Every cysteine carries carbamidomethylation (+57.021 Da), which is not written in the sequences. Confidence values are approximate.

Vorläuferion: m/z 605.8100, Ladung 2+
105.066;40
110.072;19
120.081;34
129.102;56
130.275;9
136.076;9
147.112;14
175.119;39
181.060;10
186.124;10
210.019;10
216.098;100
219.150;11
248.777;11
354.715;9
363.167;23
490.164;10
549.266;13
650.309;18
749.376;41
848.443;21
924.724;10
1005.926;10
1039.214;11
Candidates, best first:
#1 SQFVVTSNSNK (99%)
Molecular formula: C51H83N15O19
Theoretical neutral mass: 1209.5990 Da
Precursor error: +5.3 ppm
Share of listed intensity explained: 59%
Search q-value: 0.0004
Organism: Homo sapiens
Neutral mass: 1209.605 Da
Fragment matches: 120.081 immonium F; 129.102 y1-H2O; 147.112 y1; 216.098 b2; 363.167 b3; 549.266 y5; 650.309 y6; 749.376 b7; 848.443 y8

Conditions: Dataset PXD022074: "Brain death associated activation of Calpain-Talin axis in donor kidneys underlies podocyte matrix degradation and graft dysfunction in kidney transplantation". The origin of the sample is Homo sapiens. Sample conditions: run type: fraction series; material: kidney cortex biopsy, pooled; fraction: gel slice 08. Enzyme used for proteolysis: trypsin. Instrument of acquisition: Q Exactive HF.